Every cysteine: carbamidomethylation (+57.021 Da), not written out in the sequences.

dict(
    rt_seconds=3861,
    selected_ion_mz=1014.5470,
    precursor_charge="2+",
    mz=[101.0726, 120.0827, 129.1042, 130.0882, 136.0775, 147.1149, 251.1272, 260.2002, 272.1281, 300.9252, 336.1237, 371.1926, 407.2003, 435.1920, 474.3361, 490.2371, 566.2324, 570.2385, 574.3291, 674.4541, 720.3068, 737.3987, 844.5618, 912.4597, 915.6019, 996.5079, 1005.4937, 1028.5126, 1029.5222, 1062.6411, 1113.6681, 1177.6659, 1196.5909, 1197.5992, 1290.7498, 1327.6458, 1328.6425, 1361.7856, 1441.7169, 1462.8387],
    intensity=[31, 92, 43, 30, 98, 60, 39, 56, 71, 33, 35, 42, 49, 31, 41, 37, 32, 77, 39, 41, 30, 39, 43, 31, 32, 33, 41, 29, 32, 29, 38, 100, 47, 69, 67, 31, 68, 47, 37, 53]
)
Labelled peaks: [(147.1149, "y1"), (260.2002, "y2"), (474.3361, "y4"), (674.4541, "y6"), (844.5618, "y8"), (915.6019, "y9"), (1062.6411, "y10"), (1177.6659, "y11"), (1290.7498, "y12"), (1361.7856, "y13"), (1462.8387, "y14"), (272.1281, "b3"), (435.1920, "b4"), (566.2324, "b5"), (130.0882, "y1-NH3"), (1113.6681, "y11-CH4SO"), (720.3068, "b7-H2O"), (129.1042, "a2"), (407.2003, "a4"), (336.1237, "GDY internal"), (136.0775, "imm(Y)")]
Call: VGDYMTAIDM[+15.9949]AGLSLTLIK (fairly high, 90%)
Calculated mass: 2027.0319 Da
Mass error: +23.4 ppm
Bond coverage: 13 of 18
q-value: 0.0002
Organism: Carnobacterium maltaromaticum
Order not shown by the fragments: V1-D3, G12-L13, S14-L15, T16-L17

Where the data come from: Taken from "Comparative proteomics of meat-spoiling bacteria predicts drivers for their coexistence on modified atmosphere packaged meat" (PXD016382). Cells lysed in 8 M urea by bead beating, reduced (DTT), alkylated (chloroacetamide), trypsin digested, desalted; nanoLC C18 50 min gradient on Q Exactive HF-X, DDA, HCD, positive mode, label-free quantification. Recorded for this sample: material: bacterial cells; medium: meat simulation medium; time: exponential growth phase. Digestion of the proteins employed trypsin. The mass spectrometer used was Q Exactive HF-X, with HCD as the fragmentation method.